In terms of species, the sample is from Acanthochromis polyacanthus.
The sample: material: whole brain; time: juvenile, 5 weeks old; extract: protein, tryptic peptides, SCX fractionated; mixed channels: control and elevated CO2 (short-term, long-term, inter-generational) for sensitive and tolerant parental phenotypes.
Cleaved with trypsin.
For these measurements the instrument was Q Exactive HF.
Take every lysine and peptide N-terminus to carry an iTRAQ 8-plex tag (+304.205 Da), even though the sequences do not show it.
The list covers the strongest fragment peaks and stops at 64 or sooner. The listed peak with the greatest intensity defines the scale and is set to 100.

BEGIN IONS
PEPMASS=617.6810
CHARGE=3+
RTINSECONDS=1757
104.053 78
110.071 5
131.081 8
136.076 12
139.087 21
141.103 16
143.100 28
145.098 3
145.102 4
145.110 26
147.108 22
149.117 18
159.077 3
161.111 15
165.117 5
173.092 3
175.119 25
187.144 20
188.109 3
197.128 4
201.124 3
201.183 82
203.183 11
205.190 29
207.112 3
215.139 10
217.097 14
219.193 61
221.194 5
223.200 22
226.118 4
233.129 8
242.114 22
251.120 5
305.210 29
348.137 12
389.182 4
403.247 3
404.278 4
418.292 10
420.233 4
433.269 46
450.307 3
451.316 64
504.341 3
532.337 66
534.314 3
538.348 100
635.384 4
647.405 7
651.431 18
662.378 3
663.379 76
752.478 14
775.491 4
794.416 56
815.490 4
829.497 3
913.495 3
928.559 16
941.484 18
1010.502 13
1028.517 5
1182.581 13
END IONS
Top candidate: QVMMFSATLSK (prob. 99%)
Modified residues: only the fixed ones
Molecular formula: C68[13C]14H139N19[15N]2O22S2
Calculated mass: 1850.0255 Da
Precursor mass error: -2.4 ppm
Share of listed intensity explained: 55%
Observed mass: 1850.021 Da
Order not shown by the fragments: none
Peak labels: 104.053 = imm M; 131.081 = internal SA-CO; 145.098 = internal AT-CO; 159.077 = internal SA; 173.092 = internal AT; 187.144 = internal TL-CO; 197.128 = internal TL-H2O; 201.124 = internal LS; 215.139 = internal TL; 305.210 = tag ion; 433.269 = b1; 451.316 = y1; 504.341 = a2; 532.337 = b2; 538.348 = y2; 635.384 = a3; 651.431 = y3; 663.379 = b3; 752.478 = y4; 794.416 = b4; 913.495 = a5; 941.484 = b5; 1010.502 = b6-H2O; 1028.517 = b6; 1182.581 = b8-H2O